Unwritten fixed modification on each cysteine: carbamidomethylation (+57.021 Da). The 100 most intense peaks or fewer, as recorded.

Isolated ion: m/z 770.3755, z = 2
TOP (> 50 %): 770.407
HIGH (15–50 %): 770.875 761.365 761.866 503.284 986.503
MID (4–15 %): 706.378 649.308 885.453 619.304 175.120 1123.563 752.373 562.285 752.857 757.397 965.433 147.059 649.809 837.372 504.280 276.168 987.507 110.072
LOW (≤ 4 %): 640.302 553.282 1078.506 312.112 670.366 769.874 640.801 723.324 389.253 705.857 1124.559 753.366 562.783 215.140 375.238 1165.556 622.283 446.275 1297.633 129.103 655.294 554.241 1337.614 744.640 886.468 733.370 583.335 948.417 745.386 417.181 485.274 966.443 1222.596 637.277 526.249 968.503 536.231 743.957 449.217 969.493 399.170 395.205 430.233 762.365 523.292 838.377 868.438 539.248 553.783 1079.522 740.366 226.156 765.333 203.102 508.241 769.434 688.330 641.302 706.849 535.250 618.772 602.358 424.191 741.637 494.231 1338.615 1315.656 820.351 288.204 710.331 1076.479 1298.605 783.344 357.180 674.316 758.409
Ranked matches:
* E(me)LCHTQSSHASLR [80%]
Explained peaks: 175.120 [y1 +R], 288.204 [y2 +L], 375.238 [y3 +S], 446.275 [y4 +A], 583.335 [y5 +H], 670.366 [y6 +S], 757.397 [y7 +S], 885.453 [y8 +Q], 986.503 [y9 +T], 1123.563 [y10 +H], 562.285 [y10^2], 417.181 [b3 +E(me)LC], 554.241 [b4 +H], 655.294 [b5 +T], 783.344 [b6 +Q], 740.366 [y7-NH3], 868.438 [y8-NH3], 968.503 [y9-H2O], 553.282 [y10-H2O^2], 399.170 [b3-H2O], 536.231 [b4-H2O], 637.277 [b5-H2O], 765.333 [b6-H2O], 674.316 [b12-H2O^2], 526.249 [a4], 761.365 [precursor-H2O^2], 110.072 [immonium H], 553.783 [y10-H2O^2 M+1], 562.783 [y10^2 M+1], 761.866 [precursor-H2O^2 M+1], 762.365 [precursor-H2O^2 M+2], 987.507 [y9 M+1], 1124.559 [y10 M+1]

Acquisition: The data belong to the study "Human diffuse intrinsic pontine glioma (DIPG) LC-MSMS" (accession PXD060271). This one is from Homo sapiens. Digestion of the proteins employed trypsin. Recorded with HCD fragmentation (instrument: Q Exactive HF).